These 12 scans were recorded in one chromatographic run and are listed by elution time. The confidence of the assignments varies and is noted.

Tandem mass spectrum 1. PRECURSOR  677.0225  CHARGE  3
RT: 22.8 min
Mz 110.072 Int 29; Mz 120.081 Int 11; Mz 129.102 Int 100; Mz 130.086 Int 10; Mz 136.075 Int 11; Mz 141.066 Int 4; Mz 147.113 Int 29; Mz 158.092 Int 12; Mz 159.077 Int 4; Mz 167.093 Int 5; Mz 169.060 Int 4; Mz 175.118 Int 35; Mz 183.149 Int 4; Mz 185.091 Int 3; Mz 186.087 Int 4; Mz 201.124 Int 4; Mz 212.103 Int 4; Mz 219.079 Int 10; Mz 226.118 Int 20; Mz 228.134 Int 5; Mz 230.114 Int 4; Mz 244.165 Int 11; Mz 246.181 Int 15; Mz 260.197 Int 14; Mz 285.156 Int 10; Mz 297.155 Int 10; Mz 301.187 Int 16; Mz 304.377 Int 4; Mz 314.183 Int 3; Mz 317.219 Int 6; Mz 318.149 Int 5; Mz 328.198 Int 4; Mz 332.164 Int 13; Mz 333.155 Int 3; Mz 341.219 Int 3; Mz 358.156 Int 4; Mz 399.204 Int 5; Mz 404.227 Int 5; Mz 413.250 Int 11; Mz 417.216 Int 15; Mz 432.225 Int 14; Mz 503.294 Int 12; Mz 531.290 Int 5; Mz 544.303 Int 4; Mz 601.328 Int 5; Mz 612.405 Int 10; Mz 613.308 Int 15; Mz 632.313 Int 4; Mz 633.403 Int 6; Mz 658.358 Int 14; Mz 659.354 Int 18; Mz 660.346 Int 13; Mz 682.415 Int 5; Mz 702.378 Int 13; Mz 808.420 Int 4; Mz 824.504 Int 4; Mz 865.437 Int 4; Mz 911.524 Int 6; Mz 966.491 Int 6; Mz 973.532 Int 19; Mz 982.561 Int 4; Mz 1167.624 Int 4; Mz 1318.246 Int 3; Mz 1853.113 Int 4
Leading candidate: ANKVDYAVGHGTLTGPNSVK via the M+1 peak
Assignment confidence: confident, 99%
Molecular formula: C88H142N26O29; Measured neutral mass: 2028.046 Da (M+1 peak)
Labelled peaks: 110.07 -> immonium H | 129.10 -> y1-H2O | 130.09 -> y1-NH3 | 136.08 -> immonium Y | 147.11 -> y1 | 158.09 -> a2 | 169.06 -> b2-NH3 | 186.09 -> b2 | 228.13 -> int AVG | 246.18 -> y2 | 297.16 -> b3-NH3 | 314.18 -> b3 | 413.25 -> b4 | 544.30 -> y5 | 601.33 -> y6 | 702.38 -> y7 | 973.53 -> y10 | 1167.62 -> y12

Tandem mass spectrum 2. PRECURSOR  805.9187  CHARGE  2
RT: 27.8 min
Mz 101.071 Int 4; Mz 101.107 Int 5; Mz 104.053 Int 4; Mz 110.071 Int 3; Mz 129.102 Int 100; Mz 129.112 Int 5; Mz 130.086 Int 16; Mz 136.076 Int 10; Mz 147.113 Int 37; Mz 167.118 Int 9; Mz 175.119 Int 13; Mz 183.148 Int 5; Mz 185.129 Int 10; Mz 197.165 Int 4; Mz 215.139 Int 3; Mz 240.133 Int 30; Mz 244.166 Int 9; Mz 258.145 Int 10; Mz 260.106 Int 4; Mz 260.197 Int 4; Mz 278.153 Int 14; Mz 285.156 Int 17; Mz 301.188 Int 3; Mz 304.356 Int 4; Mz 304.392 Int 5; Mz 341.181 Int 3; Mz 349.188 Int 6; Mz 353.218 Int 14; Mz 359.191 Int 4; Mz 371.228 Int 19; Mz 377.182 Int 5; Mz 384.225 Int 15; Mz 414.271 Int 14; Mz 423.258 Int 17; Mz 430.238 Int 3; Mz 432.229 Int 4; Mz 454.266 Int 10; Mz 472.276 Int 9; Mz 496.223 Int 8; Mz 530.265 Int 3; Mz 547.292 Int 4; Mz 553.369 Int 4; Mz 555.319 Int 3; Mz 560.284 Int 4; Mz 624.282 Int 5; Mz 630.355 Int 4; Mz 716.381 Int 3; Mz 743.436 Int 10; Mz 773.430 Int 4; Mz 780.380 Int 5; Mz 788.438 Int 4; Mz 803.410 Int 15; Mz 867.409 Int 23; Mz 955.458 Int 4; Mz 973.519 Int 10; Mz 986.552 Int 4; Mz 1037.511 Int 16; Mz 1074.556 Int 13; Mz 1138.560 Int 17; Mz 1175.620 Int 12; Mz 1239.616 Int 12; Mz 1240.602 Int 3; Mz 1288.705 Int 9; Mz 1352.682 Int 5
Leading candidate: KELTM(+15.99)GISGVQTAMK via the M+1 peak
Assignment confidence: probable, 85%
Molecular formula: C67H120N18O23S2; Measured neutral mass: 1609.823 Da (M+1 peak)
Labelled peaks: 101.07 -> immonium Q | 101.11 -> a1 | 104.05 -> immonium M | 129.10 -> y1-H2O | 130.09 -> y1-NH3 | 147.11 -> y1 | 240.13 -> b2-H2O | 258.15 -> b2 | 278.15 -> y2 | 285.16 -> int GVQ | 349.19 -> y3 | 353.22 -> b3-H2O | 371.23 -> b3 | 432.23 -> y4-H2O | 454.27 -> b4-H2O | 472.28 -> b4 | 560.28 -> y5-H2O | 716.38 -> y7-H2O | 803.41 -> y8-H2O | 973.52 -> y10-H2O | 1074.56 -> y11-CH4SO | 1138.56 -> y11 | 1239.62 -> y12 | 1352.68 -> y13

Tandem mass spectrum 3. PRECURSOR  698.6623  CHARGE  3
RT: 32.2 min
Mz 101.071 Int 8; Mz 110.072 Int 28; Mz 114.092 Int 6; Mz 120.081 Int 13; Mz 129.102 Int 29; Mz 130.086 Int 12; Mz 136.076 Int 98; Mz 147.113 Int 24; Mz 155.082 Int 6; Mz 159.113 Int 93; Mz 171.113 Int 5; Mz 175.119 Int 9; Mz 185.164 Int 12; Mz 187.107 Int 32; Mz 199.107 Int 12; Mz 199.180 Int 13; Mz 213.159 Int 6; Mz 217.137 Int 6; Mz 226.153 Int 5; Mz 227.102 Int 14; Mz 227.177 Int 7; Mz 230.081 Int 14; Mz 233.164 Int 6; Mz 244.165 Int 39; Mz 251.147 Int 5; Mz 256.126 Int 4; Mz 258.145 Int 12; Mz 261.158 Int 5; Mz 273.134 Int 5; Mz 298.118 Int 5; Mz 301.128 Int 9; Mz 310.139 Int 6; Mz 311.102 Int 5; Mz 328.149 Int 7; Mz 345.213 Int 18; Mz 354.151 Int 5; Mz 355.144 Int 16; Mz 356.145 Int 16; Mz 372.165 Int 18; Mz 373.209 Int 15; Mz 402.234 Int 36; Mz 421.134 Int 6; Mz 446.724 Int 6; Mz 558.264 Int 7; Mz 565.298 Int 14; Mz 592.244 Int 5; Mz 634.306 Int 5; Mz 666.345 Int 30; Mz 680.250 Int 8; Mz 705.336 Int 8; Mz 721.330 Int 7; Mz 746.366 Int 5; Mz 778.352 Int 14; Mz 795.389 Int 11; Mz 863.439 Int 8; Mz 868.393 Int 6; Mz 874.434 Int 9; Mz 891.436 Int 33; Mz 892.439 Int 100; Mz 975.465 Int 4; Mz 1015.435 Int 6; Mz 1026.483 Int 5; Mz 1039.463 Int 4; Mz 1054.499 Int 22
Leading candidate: SVAYHYGLYM(+15.99)PETYGPTK via the M+1 peak
Assignment confidence: confident, 98%
Molecular formula: C97H137N21O29S; Measured neutral mass: 2092.965 Da (M+1 peak)
Labelled peaks: 110.07 -> immonium H | 129.10 -> y1-H2O | 130.09 -> y1-NH3 | 136.08 -> immonium Y | 147.11 -> y1 | 155.08 -> int GP | 159.11 -> a2 | 171.11 -> int VA | 187.11 -> b2 | 199.11 -> int PT | 227.10 -> int PE | 258.15 -> b3 | 273.13 -> int YH-CO | 301.13 -> int YH | 310.14 -> int PET-H2O | 328.15 -> int PET | 345.21 -> y3 | 372.17 -> int AYH | 402.23 -> y4 | 446.72 -> y8^2 | 558.26 -> b5 | 565.30 -> y5 | 666.35 -> y6 | 721.33 -> b6 | 778.35 -> b7 | 795.39 -> y7 | 863.44 -> a8 | 874.43 -> y8-H2O | 891.44 -> b8 | 892.44 -> y8 | 1054.50 -> b9

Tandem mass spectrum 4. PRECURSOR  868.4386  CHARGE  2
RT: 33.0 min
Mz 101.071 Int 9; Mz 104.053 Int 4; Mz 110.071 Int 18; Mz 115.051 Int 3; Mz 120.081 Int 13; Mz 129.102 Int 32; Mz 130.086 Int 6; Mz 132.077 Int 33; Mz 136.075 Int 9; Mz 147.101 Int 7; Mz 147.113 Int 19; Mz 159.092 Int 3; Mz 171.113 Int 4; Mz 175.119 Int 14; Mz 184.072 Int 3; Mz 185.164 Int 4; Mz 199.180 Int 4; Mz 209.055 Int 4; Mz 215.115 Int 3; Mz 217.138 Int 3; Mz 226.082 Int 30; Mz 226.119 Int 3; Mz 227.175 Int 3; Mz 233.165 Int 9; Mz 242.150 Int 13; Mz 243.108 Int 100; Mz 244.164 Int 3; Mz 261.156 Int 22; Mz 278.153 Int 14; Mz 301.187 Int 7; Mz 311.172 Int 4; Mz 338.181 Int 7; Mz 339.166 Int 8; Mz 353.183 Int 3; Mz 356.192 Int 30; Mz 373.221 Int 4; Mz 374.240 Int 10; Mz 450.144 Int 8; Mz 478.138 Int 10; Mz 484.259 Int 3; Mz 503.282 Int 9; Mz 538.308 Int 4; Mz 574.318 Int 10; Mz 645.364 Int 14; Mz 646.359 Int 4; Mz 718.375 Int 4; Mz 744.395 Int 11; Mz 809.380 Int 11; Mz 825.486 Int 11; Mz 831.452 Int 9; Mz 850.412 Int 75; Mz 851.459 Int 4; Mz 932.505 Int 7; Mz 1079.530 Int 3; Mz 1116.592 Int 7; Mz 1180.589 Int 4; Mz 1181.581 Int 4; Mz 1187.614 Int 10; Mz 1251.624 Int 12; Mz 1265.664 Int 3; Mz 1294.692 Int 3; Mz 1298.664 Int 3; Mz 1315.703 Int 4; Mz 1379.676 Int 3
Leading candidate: NQLQATM(+15.99)TSVAAELNK via the M+1 peak
Assignment confidence: confident, 99%
Molecular formula: C71H123N21O27S; Measured neutral mass: 1734.863 Da (M+1 peak)
Labelled peaks: 101.07 -> immonium Q | 104.05 -> immonium M | 129.10 -> y1-H2O | 130.09 -> y1-NH3 | 147.11 -> y1 | 171.11 -> int VA | 215.12 -> a2 | 226.08 -> b2-NH3 | 242.15 -> int QL | 243.11 -> b2 | 261.16 -> y2 | 338.18 -> b3-H2O | 339.17 -> b3-NH3 | 356.19 -> b3 | 374.24 -> y3 | 503.28 -> y4 | 574.32 -> y5 | 645.36 -> y6 | 831.45 -> y8 | 932.51 -> y9 | 1079.53 -> y10 | 1116.59 -> y11-CH4SO | 1180.59 -> y11 | 1251.62 -> y12 | 1379.68 -> y13

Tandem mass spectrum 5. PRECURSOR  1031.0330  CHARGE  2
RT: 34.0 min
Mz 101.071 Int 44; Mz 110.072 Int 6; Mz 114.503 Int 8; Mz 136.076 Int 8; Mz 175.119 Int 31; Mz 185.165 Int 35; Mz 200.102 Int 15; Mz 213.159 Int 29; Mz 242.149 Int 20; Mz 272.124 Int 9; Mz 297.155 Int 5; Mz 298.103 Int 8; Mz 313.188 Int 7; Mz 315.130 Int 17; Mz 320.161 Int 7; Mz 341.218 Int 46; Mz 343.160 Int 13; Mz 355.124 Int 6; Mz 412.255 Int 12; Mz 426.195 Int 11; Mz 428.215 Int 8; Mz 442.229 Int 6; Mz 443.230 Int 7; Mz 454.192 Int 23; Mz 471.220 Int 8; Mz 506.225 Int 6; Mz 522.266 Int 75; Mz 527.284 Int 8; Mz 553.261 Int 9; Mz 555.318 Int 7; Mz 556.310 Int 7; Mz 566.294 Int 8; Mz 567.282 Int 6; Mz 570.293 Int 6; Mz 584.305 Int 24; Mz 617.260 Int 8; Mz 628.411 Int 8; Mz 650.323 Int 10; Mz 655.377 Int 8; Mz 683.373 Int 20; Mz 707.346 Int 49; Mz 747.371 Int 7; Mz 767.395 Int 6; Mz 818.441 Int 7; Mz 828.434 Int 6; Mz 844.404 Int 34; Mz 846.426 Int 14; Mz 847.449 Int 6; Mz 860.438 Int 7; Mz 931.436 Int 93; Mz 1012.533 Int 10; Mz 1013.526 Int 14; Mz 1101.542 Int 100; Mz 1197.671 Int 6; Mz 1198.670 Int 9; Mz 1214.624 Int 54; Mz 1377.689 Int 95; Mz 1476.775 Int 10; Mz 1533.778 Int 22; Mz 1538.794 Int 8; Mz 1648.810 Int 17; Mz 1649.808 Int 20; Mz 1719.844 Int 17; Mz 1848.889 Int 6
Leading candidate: not identified
Measured neutral mass: 2060.051 Da

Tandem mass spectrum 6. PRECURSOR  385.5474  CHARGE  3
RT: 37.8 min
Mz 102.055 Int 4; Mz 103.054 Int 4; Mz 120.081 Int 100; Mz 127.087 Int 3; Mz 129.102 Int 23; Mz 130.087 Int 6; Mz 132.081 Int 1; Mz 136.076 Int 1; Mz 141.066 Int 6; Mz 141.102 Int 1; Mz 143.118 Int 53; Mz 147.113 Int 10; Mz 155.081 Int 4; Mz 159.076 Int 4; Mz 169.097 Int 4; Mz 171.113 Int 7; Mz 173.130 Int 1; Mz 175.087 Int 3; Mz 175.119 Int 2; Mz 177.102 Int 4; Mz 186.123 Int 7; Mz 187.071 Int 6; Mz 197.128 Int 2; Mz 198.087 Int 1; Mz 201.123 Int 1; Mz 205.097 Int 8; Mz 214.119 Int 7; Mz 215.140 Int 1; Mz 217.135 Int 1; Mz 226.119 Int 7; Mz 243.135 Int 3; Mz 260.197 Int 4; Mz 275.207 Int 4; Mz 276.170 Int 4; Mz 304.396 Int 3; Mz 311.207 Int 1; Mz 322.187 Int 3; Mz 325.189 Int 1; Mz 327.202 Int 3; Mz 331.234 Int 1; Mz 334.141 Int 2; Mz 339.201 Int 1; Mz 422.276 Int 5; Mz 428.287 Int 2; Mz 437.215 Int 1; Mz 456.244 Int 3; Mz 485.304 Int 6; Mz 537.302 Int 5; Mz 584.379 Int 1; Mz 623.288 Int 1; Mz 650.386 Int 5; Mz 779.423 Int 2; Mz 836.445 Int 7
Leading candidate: GLFGELDFKK via the M+1 peak
Assignment confidence: confident, 99%
Molecular formula: C55H84N12O15; Measured neutral mass: 1153.620 Da (M+1 peak)
Labelled peaks: 102.06 -> immonium E | 120.08 -> immonium F | 129.10 -> y1-H2O | 130.09 -> y1-NH3 | 143.12 -> a2 | 147.11 -> y1 | 159.08 -> int GE-CO | 171.11 -> b2 | 177.10 -> int FG-CO | 187.07 -> int GE | 205.10 -> int FG | 215.14 -> int EL-CO | 243.14 -> int EL | 275.21 -> y2 | 276.17 -> int FK | 334.14 -> int FGE | 422.28 -> y3 | 537.30 -> y4 | 650.39 -> y5 | 779.42 -> y6 | 836.45 -> y7

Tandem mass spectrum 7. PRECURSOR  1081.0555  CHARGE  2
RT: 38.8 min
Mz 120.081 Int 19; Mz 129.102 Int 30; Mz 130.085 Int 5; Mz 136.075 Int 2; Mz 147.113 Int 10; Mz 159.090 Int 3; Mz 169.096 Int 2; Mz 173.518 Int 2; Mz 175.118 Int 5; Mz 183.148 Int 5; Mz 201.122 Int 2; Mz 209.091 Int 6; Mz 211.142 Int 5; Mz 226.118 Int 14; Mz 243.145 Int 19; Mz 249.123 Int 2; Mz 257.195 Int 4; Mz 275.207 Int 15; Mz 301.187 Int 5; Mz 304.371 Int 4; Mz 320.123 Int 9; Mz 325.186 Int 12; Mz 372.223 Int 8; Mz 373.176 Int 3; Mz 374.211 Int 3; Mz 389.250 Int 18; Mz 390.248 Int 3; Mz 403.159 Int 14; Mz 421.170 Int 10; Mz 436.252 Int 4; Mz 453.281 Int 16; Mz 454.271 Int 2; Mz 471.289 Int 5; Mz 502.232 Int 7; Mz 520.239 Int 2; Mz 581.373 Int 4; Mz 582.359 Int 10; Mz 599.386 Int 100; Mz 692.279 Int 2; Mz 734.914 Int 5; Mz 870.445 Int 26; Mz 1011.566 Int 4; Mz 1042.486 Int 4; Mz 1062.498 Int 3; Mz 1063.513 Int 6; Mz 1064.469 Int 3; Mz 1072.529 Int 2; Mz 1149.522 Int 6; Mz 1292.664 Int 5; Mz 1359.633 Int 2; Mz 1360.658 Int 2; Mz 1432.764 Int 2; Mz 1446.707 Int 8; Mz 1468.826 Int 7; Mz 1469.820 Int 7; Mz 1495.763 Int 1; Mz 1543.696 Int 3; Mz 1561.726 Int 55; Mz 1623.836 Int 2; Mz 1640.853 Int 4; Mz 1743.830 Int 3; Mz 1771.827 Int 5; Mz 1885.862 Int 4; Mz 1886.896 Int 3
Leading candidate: DGFTVGDGPFRPLSDPLNKK via the M+1 peak
Assignment confidence: confident, 99%
Molecular formula: C97H150N26O30; Measured neutral mass: 2160.096 Da (M+1 peak)
Labelled peaks: 120.08 -> immonium F | 129.10 -> y1-H2O | 130.09 -> y1-NH3 | 147.11 -> y1 | 183.15 -> int PL-CO | 201.12 -> int TV | 211.14 -> int PL | 243.15 -> int NK | 249.12 -> int FT | 257.20 -> y2-H2O | 275.21 -> y2 | 320.12 -> b3 | 325.19 -> int PLN | 372.22 -> y3-NH3 | 389.25 -> y3 | 403.16 -> b4-H2O | 421.17 -> b4 | 453.28 -> int PLNK | 502.23 -> b5-H2O | 520.24 -> b5 | 582.36 -> y5-NH3 | 599.39 -> y5 | 692.28 -> b7 | 734.91 -> y13^2 | 1149.52 -> b11 | 1446.71 -> b14 | 1468.83 -> y13 | 1469.82 -> y13 iso1 | 1543.70 -> b15-H2O | 1561.73 -> b15 | 1623.84 -> y15-NH3 | 1640.85 -> y15

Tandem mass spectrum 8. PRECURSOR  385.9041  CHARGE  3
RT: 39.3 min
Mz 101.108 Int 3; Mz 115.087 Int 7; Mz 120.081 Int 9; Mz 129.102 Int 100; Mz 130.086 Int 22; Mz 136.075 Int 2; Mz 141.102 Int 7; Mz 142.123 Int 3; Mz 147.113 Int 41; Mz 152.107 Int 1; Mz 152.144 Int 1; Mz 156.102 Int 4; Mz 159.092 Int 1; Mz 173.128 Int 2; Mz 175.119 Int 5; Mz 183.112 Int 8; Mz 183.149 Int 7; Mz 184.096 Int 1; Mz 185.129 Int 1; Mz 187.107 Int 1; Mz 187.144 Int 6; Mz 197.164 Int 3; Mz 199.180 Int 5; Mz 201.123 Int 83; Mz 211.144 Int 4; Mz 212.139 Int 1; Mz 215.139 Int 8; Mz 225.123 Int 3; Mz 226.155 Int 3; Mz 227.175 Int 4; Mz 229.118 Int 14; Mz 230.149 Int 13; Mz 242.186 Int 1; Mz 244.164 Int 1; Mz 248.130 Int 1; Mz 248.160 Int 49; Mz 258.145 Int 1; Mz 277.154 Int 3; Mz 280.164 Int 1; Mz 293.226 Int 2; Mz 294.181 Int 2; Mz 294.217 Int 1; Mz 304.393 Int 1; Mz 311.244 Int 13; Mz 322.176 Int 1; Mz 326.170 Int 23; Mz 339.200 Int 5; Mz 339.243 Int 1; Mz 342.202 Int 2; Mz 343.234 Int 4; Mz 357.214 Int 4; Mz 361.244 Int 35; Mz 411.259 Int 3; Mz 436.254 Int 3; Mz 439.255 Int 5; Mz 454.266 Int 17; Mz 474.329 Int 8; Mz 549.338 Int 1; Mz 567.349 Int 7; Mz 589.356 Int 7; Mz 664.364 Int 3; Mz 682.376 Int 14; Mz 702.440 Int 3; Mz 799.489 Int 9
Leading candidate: unidentified
Measured neutral mass: 1154.690 Da

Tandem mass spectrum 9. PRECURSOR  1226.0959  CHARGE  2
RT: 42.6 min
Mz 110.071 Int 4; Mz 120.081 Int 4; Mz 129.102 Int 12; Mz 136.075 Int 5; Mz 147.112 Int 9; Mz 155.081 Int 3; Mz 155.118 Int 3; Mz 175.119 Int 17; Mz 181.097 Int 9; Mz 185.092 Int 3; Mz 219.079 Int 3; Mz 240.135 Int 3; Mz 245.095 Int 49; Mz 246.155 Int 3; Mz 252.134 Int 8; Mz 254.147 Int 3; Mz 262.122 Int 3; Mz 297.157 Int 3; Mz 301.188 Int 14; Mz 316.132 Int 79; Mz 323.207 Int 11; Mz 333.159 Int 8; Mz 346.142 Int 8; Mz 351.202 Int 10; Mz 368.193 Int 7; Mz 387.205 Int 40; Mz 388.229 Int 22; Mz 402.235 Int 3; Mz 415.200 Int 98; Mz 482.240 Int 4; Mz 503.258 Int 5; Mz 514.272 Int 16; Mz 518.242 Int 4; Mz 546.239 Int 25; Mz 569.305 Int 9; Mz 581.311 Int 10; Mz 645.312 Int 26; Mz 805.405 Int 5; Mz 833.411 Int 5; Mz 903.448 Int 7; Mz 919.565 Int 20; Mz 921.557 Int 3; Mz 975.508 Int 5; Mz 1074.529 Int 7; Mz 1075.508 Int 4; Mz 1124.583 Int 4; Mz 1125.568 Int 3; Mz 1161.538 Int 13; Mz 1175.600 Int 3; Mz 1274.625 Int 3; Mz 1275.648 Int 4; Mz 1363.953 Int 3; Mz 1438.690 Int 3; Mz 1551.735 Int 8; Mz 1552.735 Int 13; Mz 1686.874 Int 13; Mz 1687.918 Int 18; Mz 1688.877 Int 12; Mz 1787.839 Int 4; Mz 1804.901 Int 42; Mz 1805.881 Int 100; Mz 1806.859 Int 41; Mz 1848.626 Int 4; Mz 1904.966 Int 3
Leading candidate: VMPM(+15.99)AVPGVNYLSGGQSLEDAAAR via the M+2 peak
Assignment confidence: possible, 40%
Next best: VMPM(+15.99)AVPGVN(+0.98)YLSGGQSLEDAAAR via the M+1 peak - unlikely, 25%; VM(+15.99)PMAVPGVNYLSGGQSLEDAAAR via the M+2 peak - unlikely, 20%
Measured neutral mass: 2450.177 Da (M+2 peak)
Labelled peaks (top candidate): 136.08 -> immonium Y | 175.12 -> y1 | 246.16 -> y2 | 254.15 -> int VPG | 316.13 -> int PM(+15.99)A | 368.19 -> int PGVN | 388.23 -> y4 | 415.20 -> int PM(+15.99)AV | 482.24 -> b5-CH4SO | 503.26 -> y5 | 518.24 -> a5 | 546.24 -> b5 | 581.31 -> b6-CH4SO | 645.31 -> b6 | 1074.53 -> y11 | 1161.54 -> y12 | 1274.63 -> y13 | 1551.74 -> y15 | 1552.74 -> y15 iso1 | 1787.84 -> y18-NH3 | 1804.90 -> y18

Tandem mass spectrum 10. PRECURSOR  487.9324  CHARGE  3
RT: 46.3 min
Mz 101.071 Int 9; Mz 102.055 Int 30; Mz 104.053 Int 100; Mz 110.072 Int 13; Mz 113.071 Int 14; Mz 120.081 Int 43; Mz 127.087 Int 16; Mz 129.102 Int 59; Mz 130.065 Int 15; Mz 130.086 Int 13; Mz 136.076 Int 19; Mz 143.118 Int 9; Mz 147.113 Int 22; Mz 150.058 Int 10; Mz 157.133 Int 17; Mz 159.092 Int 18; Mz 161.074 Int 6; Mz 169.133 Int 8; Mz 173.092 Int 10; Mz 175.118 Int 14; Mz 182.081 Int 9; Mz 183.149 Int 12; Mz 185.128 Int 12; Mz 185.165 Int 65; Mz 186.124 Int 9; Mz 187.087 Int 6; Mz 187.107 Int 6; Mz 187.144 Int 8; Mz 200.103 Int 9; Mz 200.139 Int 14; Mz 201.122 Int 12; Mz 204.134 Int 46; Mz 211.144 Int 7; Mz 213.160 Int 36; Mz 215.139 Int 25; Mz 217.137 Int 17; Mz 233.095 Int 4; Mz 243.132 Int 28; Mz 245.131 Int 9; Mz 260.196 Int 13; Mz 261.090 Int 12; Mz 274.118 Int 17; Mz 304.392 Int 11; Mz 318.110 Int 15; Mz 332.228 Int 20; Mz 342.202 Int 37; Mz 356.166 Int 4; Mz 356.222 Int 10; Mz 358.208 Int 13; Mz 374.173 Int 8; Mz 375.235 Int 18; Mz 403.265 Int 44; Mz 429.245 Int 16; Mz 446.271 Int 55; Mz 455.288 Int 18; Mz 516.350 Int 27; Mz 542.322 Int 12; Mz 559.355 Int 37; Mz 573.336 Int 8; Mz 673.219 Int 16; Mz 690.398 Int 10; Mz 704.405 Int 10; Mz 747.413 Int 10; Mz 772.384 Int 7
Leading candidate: VIELMEGMLAK(+43.01)GK
Assignment confidence: probable, 90%
Molecular formula: C63H112N16O19S2; Measured neutral mass: 1460.775 Da
Labelled peaks: 102.06 -> immonium E | 104.05 -> immonium M | 129.10 -> y1-H2O | 130.09 -> y1-NH3 | 147.11 -> y1 | 157.13 -> int LA-CO | 185.13 -> int LA | 185.17 -> a2 | 186.12 -> y2-H2O | 187.11 -> y2-NH3 | 204.13 -> y2 | 213.16 -> b2 | 215.14 -> int IE-CO | 217.14 -> int LM-CO | 233.10 -> int ME-CO | 243.13 -> int IE | 245.13 -> int LM | 261.09 -> int ME | 318.11 -> int MEG | 342.20 -> b3 | 356.17 -> int ELM-H2O | 358.21 -> y3-NH3 | 374.17 -> int ELM | 375.24 -> y3 | 429.25 -> y4-NH3 | 446.27 -> y4 | 455.29 -> b4 | 559.36 -> y5 | 690.40 -> y6 | 747.41 -> y7 | 772.38 -> b7

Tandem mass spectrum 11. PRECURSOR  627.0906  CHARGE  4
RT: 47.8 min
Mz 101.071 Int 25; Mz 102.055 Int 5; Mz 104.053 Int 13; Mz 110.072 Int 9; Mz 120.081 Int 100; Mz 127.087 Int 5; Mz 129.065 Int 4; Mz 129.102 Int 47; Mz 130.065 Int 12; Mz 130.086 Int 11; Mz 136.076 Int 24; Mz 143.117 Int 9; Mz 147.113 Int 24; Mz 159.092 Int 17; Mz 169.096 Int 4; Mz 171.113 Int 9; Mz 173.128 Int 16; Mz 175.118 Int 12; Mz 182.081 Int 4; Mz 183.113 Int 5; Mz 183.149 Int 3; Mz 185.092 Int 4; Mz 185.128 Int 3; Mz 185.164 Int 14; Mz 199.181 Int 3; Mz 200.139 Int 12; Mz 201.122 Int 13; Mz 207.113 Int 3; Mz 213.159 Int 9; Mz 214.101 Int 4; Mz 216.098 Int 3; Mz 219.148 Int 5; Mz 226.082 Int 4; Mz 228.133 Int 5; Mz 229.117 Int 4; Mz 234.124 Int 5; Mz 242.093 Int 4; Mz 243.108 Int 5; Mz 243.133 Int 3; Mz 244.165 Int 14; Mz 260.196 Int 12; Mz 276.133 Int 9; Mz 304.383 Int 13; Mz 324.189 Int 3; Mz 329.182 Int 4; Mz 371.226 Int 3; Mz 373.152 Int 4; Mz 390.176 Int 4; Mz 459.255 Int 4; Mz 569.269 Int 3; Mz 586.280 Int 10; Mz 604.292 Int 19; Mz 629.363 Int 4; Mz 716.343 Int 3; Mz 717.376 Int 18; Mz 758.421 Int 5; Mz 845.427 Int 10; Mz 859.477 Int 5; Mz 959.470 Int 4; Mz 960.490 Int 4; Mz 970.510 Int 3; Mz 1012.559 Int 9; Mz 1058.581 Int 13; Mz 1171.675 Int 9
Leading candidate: KAETSSLQNFQVLAQNLKDEIK via the M+1 peak
Assignment confidence: confident, 98%
Molecular formula: C109H182N30O37; Measured neutral mass: 2504.333 Da (M+1 peak)
Labelled peaks: 101.07 -> immonium Q | 102.06 -> immonium E | 120.08 -> immonium F | 129.10 -> y1-H2O | 130.09 -> y1-NH3 | 147.11 -> y1 | 173.13 -> int SL-CO | 183.11 -> b2-NH3 | 185.13 -> int LA | 185.16 -> int VL-CO | 200.14 -> b2 | 201.12 -> int SL | 213.16 -> int VL | 228.13 -> int QV | 243.11 -> int QN | 243.13 -> int EI | 260.20 -> y2 | 276.13 -> int FQ | 329.18 -> b3 | 371.23 -> y3-H2O | 390.18 -> int QNF | 586.28 -> b6-H2O | 604.29 -> b6 | 717.38 -> b7 | 845.43 -> b8 | 859.48 -> y7 | 959.47 -> b9 | 970.51 -> y8-NH3 | 1058.58 -> y9 | 1171.68 -> y10

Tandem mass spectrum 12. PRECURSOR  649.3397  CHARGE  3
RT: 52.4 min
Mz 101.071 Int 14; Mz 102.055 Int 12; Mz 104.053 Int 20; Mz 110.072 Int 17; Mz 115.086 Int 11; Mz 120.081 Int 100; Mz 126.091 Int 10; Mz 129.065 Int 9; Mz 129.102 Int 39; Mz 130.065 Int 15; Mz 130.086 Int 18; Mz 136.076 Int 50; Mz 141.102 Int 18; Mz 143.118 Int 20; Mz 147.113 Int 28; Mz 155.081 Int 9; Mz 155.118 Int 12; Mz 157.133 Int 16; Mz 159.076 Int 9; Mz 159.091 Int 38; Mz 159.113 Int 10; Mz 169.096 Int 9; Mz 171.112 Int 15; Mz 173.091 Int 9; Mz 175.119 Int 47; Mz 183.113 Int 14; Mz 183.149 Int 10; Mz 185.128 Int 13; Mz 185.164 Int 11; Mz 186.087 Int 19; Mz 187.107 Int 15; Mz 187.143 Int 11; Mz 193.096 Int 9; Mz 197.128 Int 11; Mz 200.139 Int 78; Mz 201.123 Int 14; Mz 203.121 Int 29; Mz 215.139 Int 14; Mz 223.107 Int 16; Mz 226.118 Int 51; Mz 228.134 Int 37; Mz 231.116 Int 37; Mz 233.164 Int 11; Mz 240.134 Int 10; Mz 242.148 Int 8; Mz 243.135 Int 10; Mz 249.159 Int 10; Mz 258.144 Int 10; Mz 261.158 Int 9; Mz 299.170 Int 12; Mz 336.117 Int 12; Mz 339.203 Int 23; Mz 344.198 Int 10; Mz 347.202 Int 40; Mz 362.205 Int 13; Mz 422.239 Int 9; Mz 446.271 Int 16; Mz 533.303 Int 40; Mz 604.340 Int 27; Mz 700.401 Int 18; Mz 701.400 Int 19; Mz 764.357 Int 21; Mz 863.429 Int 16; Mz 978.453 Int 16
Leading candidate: MVIPQITALDVDTWSQK via the M+1 peak
Assignment confidence: probable, 85%
Next best: MVIPQ(+0.98)ITALDVDTWSQK - unlikely, 5%
Molecular formula: C87H141N21O27S; Measured neutral mass: 1944.997 Da (M+1 peak)
Labelled peaks (top candidate): 101.07 -> immonium Q | 104.05 -> immonium M | 129.10 -> y1-H2O | 130.09 -> y1-NH3 | 147.11 -> y1 | 159.09 -> immonium W | 173.09 -> y3-NH3^2 | 203.12 -> a2 | 231.12 -> b2 | 258.14 -> y2-NH3 | 339.20 -> int IPQ | 344.20 -> b3 | 362.21 -> y3 | 764.36 -> y6 | 863.43 -> y7 | 978.45 -> y8

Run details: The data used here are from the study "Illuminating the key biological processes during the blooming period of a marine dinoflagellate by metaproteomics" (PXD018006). Species of origin: Prorocentrum donghaiense. Recorded for this sample: material: cells (field phytoplankton); setting: coastal sea, dinoflagellate bloom area; extract: tryptic peptides, high-pH reversed-phase fraction. Proteins were proteolysed with trypsin. Peptides were fragmented with HCD and the spectra were recorded on Q Exactive HF.